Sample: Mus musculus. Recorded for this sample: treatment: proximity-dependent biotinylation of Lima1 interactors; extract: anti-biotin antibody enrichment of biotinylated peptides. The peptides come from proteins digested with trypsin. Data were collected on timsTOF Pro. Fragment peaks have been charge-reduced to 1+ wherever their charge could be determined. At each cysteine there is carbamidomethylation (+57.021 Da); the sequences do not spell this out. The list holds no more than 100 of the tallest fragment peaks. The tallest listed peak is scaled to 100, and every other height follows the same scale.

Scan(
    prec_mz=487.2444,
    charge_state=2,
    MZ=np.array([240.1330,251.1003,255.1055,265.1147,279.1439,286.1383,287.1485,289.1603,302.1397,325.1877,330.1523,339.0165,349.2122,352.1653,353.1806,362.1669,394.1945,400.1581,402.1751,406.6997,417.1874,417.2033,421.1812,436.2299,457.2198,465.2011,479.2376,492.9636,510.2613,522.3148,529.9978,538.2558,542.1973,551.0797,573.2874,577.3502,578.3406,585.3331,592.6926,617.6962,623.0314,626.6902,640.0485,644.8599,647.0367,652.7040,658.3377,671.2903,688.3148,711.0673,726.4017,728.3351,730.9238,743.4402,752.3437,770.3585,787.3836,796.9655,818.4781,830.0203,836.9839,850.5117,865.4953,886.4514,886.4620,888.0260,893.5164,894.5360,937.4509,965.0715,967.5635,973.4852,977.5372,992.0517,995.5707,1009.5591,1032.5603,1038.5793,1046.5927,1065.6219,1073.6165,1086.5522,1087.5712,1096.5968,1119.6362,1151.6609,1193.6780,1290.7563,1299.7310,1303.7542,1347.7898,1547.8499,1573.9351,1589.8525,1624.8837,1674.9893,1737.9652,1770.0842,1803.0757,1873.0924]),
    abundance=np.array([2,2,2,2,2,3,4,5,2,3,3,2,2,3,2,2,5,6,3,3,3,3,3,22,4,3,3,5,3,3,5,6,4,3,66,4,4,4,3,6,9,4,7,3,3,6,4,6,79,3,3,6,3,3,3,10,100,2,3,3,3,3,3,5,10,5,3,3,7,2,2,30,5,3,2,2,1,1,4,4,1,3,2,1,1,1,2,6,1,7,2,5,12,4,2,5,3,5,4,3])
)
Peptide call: SVVDHFNR
Confidence: 0.99
Monoisotopic mass: 972.4777 Da
Explained intensity: 53%
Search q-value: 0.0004
From protein: 26S proteasome non-ATPase regulatory subunit 7 (Psmd7, P26516)
Measured neutral mass: 972.474 Da
Specificity: one end was not made by the enzyme
Fragment matches: 287.1485 (y4++); 289.1603 (y2); 394.1945 (y6++); 400.1581 (DHF internal); 436.2299 (y3); 538.2558 (b5); 573.2874 (y4); 671.2903 (y5-NH3); 688.3148 (y5); 770.3585 (y6-NH3); 787.3836 (y6); 886.4514 (y7); 973.4852 (prec)